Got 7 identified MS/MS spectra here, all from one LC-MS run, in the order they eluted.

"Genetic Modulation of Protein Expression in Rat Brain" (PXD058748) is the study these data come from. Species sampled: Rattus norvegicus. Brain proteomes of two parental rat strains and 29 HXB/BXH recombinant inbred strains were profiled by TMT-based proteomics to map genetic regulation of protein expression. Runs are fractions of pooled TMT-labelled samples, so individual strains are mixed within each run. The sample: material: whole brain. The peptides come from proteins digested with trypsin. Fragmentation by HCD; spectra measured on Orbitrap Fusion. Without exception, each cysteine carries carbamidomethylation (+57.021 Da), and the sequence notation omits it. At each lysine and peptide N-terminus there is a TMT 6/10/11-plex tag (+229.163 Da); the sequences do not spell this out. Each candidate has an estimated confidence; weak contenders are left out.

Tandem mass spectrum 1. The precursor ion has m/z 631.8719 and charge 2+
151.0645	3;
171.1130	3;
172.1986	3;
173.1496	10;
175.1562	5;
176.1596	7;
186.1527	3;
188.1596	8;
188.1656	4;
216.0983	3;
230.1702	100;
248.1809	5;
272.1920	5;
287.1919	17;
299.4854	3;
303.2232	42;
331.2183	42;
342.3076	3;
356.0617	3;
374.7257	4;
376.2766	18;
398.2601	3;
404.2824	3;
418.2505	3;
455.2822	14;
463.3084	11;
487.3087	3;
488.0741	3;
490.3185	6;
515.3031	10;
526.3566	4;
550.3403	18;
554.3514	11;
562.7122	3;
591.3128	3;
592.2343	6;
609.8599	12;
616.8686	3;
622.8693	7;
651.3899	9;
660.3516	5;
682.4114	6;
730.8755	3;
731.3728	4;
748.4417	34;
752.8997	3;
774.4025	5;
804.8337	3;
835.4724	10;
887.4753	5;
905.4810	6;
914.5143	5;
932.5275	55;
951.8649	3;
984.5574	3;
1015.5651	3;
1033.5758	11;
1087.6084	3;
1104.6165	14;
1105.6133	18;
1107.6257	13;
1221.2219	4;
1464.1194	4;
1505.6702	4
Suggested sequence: TPSPTSSK
Conf.: very strong
Alternative assignments: none
Precursor error: +0.7 ppm; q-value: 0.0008; Precursor neutral mass: 1261.729 Da
Peak identities:
- 230.1702: tag ion
- 303.2232: a1
- 331.2183: b1
- 374.7257: y5++
- 376.2766: y1
- 463.3084: y2
- 487.3087: a3
- 515.3031: b3
- 550.3403: y3
- 622.8693: precursor-H2O++
- 651.3899: y4
- 748.4417: y5
- 835.4724: y6
- 887.4753: b7
- 914.5143: y7-H2O
- 932.5275: y7

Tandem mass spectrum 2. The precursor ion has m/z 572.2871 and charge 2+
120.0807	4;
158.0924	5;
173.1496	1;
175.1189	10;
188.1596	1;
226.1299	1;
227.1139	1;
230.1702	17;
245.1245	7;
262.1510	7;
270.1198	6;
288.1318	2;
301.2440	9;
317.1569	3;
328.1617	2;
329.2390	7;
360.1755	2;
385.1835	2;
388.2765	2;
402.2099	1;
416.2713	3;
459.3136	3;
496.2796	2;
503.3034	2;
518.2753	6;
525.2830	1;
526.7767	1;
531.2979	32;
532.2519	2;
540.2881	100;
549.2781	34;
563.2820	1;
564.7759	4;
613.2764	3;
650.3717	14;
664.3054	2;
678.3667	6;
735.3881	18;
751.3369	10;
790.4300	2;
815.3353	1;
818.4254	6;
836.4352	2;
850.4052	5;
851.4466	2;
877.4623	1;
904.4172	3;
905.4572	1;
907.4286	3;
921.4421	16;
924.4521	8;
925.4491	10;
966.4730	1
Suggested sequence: VSDFGM[Oxidation]SR
Conf.: very strong
Alternative assignments: none
Precursor error: +0.3 ppm; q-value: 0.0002; Precursor neutral mass: 1142.560 Da
Peak identities:
- 120.0807: imm F
- 158.0924: y1-NH3
- 175.1189: y1
- 230.1702: tag ion
- 245.1245: y2-NH3
- 262.1510: y2
- 301.2440: a1
- 329.2390: b1
- 388.2765: a2
- 402.2099: y4-CH4SO
- 416.2713: b2
- 503.3034: a3
- 531.2979: b3
- 540.2881: precursor-CH4SO++
- 549.2781: y5-CH4SO
- 563.2820: precursor-H2O++
- 613.2764: y5
- 650.3717: a4
- 664.3054: y6-CH4SO
- 678.3667: b4
- 735.3881: b5
- 751.3369: y7-CH4SO
- 815.3353: y7
- 818.4254: b6-CH4SO
- 905.4572: b7-CH4SO

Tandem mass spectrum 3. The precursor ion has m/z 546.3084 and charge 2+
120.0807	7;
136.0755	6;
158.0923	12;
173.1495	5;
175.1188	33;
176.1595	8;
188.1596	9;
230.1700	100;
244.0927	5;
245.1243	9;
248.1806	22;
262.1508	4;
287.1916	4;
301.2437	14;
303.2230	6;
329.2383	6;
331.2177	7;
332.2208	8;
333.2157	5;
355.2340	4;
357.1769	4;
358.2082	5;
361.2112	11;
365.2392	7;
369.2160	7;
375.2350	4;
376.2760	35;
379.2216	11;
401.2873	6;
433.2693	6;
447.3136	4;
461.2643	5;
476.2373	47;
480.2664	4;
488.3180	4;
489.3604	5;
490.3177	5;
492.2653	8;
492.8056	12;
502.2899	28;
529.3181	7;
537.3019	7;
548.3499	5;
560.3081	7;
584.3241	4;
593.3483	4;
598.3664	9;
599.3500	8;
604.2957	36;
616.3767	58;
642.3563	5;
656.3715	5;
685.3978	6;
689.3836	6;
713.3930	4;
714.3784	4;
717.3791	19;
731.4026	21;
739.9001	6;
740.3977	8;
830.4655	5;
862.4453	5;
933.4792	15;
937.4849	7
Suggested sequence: MDQIISR
Conf.: very strong
Alternative assignments: none
Precursor error: +1.4 ppm; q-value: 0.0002; Precursor neutral mass: 1090.602 Da
Peak identities:
- 158.0923: y1-NH3
- 175.1188: y1
- 230.1700: tag ion
- 244.0927: internal DQ
- 245.1243: y2-NH3
- 262.1508: y2
- 333.2157: a1
- 355.2340: internal QII
- 357.1769: internal DQI
- 358.2082: y3-NH3
- 361.2112: b1
- 375.2350: y3
- 476.2373: b2
- 488.3180: y4
- 537.3019: precursor-H2O++
- 598.3664: y5-H2O
- 599.3500: y5-NH3
- 604.2957: b3
- 616.3767: y5
- 689.3836: a4
- 713.3930: y6-H2O
- 714.3784: y6-NH3
- 717.3791: b4
- 731.4026: y6
- 830.4655: b5

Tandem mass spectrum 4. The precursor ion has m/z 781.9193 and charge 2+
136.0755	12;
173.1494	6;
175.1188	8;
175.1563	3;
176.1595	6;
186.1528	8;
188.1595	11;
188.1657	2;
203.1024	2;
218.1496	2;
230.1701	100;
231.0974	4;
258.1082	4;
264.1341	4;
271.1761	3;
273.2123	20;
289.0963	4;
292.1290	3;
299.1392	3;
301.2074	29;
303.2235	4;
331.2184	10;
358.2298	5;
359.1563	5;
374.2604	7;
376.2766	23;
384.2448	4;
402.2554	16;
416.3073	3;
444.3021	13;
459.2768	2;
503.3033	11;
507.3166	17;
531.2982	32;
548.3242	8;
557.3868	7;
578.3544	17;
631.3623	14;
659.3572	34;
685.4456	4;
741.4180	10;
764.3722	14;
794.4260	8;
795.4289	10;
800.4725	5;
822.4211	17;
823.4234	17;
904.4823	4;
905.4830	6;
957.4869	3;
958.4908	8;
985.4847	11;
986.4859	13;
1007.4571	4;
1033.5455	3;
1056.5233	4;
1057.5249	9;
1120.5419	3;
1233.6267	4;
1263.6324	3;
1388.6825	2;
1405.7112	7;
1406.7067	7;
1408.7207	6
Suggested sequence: ATEQYYAMK
Conf.: very strong
Alternative assignments: none
Precursor error: +1.6 ppm; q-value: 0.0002; Precursor neutral mass: 1561.824 Da
Peak identities:
- 136.0755: imm Y
- 203.1024: internal TE-CO
- 230.1701: tag ion
- 231.0974: internal TE
- 258.1082: internal EQ
- 264.1341: internal QY-CO
- 273.2123: a1
- 292.1290: internal QY
- 301.2074: b1
- 359.1563: internal TEQ
- 374.2604: a2
- 376.2766: y1
- 384.2448: b2-H2O
- 402.2554: b2
- 503.3033: a3
- 507.3166: y2
- 531.2982: b3
- 578.3544: y3
- 631.3623: a4
- 659.3572: b4
- 741.4180: y4
- 794.4260: a5
- 822.4211: b5
- 823.4234: b5 iso1
- 904.4823: y5
- 957.4869: a6
- 985.4847: b6
- 986.4859: b6 iso1
- 1056.5233: b7

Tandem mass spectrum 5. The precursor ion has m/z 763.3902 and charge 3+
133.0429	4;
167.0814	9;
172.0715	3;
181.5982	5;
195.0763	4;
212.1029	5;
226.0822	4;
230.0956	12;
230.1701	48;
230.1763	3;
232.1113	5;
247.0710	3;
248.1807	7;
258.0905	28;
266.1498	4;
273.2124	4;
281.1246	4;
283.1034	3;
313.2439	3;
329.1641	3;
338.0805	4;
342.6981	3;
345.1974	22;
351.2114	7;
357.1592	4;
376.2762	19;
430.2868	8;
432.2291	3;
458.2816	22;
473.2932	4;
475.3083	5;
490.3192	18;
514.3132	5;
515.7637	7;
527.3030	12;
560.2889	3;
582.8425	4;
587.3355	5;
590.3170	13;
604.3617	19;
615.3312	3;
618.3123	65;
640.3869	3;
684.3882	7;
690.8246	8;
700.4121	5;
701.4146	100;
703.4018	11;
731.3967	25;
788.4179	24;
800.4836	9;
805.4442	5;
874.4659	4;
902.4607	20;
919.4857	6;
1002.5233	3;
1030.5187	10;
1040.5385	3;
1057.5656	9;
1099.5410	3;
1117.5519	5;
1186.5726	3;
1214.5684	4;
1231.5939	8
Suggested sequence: DICIGNQSNPCVPNNK
Conf.: very strong
Alternative assignments: none
Precursor error: +1.4 ppm; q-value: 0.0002; Precursor neutral mass: 2287.149 Da
Peak identities:
- 133.0429: imm C(cam)
- 172.0715: internal GN
- 212.1029: internal NP
- 230.0956: internal PC-CO
- 230.1701: tag ion
- 258.0905: internal PC
- 342.6981: y4-NH3++
- 345.1974: b1
- 351.2114: y4++
- 357.1592: internal PCV
- 376.2762: y1
- 430.2868: a2
- 458.2816: b2
- 473.2932: y2-NH3
- 490.3192: y2
- 587.3355: y3-NH3
- 590.3170: a3
- 604.3617: y3
- 618.3123: b3
- 684.3882: y4-NH3
- 701.4146: y4
- 703.4018: a4
- 731.3967: b4
- 788.4179: b5
- 800.4836: y5
- 874.4659: a6
- 902.4607: b6
- 1002.5233: a7
- 1030.5187: b7
- 1040.5385: y7-NH3
- 1057.5656: y7
- 1099.5410: b8-H2O
- 1117.5519: b8
- 1214.5684: b9-NH3
- 1231.5939: b9

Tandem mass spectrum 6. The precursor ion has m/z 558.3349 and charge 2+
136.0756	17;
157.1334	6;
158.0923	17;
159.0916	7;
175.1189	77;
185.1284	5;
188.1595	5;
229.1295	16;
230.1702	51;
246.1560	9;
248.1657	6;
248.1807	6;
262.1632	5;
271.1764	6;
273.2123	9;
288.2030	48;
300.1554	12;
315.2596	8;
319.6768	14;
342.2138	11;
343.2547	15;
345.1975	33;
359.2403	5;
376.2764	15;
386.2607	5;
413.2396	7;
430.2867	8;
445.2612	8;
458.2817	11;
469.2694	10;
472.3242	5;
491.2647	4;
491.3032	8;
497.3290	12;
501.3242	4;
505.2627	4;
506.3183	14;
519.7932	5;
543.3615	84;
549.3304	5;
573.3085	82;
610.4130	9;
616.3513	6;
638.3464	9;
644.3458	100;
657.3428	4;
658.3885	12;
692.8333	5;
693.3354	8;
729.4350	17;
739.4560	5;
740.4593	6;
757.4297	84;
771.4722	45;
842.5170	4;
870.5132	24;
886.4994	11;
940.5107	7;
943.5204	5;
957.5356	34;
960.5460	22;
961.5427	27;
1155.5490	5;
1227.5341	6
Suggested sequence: DIDALLAR
Conf.: very strong
Alternative assignments: none
Precursor error: +0.3 ppm; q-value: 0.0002; Precursor neutral mass: 1114.655 Da
Peak identities:
- 157.1334: internal AL-CO
- 158.0923: y1-NH3
- 175.1189: y1
- 185.1284: internal AL
- 229.1295: y2-NH3
- 230.1702: tag ion
- 246.1560: y2
- 300.1554: internal IDA
- 342.2138: y3-NH3
- 345.1975: b1
- 359.2403: y3
- 413.2396: internal IDAL
- 430.2867: a2
- 458.2817: b2
- 472.3242: y4
- 543.3615: y5
- 549.3304: precursor-H2O++
- 573.3085: b3
- 616.3513: a4
- 644.3458: b4
- 658.3885: y6
- 729.4350: a5
- 757.4297: b5
- 771.4722: y7
- 842.5170: a6
- 870.5132: b6

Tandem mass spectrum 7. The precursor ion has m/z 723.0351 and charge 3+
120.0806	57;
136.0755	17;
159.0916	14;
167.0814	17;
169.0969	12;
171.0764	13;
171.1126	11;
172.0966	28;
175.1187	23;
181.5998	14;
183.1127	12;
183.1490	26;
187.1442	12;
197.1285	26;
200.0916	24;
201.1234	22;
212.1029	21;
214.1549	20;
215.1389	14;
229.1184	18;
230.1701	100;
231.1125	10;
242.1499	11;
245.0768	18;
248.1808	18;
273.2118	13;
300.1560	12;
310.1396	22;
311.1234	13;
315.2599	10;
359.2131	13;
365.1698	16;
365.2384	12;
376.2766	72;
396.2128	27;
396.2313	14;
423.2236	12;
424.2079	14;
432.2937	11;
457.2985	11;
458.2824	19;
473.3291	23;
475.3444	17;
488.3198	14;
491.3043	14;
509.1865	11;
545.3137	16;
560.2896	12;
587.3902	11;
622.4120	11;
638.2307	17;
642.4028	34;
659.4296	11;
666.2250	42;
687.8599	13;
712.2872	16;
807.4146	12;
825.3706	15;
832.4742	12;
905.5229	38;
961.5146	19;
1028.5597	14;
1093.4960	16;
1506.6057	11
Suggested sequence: EVSFDGNDLENMVLSLR
Conf.: very strong
Alternative assignments: none
Precursor error: +0.2 ppm; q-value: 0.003; Precursor neutral mass: 2166.083 Da
Peak identities:
- 120.0806: imm F
- 175.1187: y1
- 230.1701: tag ion
- 359.2131: b1
- 458.2824: b2
- 488.3198: y4
- 545.3137: b3
- 587.3902: y5
- 807.4146: b5
- 832.4742: y7
- 961.5146: y8
- 1093.4960: b8